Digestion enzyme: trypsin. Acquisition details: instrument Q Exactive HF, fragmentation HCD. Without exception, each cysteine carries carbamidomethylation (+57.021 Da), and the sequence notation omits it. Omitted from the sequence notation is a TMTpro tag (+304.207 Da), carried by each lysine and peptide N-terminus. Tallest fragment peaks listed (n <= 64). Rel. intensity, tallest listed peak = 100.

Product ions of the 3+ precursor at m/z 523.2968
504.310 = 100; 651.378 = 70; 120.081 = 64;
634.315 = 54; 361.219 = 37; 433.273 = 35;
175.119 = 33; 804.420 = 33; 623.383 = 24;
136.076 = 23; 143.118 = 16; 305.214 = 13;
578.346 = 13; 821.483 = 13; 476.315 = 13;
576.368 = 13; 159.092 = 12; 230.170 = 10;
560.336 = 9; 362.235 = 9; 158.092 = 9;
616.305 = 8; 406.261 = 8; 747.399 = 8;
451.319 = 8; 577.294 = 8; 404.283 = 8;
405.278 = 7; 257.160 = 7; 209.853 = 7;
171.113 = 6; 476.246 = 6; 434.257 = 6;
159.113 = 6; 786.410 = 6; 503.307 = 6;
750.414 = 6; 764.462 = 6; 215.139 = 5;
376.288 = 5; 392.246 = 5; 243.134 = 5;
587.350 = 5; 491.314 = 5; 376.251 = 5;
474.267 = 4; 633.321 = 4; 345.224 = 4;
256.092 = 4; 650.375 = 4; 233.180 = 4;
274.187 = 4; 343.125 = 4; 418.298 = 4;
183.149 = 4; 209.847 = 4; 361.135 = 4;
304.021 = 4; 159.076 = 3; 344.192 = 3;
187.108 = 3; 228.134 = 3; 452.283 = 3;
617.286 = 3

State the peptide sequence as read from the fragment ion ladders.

The neutral mass calculated from the precursor m/z 523.2968 and charge 3+ is 1566.869 Da.

The y series goes from the C-terminus, and its starting value is water plus a proton (19.018):
y1 175.119: +156.101 = R
y2 274.187: +99.068 = V
y3 361.219: +87.032 = S
y4 476.246: +115.027 = D
y5 577.294: +101.048 = T
y6 634.315: +57.021 = G
y7 747.399: +113.084 = L/I
y8 804.420: +57.021 = G
The whole peptide (MH+) lies 763.46 above the last y ion, matching a gap (residues unknown)

b fragments, read from the N-terminus, starting with one proton (1.007):
b1 362.235: +361.228 = G with the terminal +304.21
b2 433.273: +71.038 = A
b3 504.310: +71.037 = A
b4 651.378: +147.068 = F
b5 764.462: +113.084 = L/I
b6 821.483: +57.021 = G

The assignment is GAAFLGLGTDSVR, and calculation gives its mass as 1566.869 Da. These steps cannot tell L from I.

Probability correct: 99%
Peak identities: y1 at 175.119 | y2 at 274.187 | y3 at 361.219 | y4 at 476.246 | y5 at 577.294 | y6 at 634.315 | y7 at 747.399 | y8 at 804.420 | b1 at 362.235 | b2 at 433.273 | b3 at 504.310 | b4 at 651.378 | b5 at 764.462 | b6 at 821.483 | y1-NH3 at 158.092 | y2-NH3 at 257.160 | y3-NH3 at 344.192 | y6-H2O at 616.305 | y6-NH3 at 617.286 | y8-H2O at 786.410 | a2 at 405.278 | a3 at 476.315 | a4 at 623.383 | LG-CO internal at 143.118 | GT internal at 159.076 | SV-CO internal at 159.113 | LG internal at 171.113 | SV internal at 187.108 | GLG internal at 228.134 | GTDS internal at 361.135 | immonium F at 120.081 | tag ion at 305.214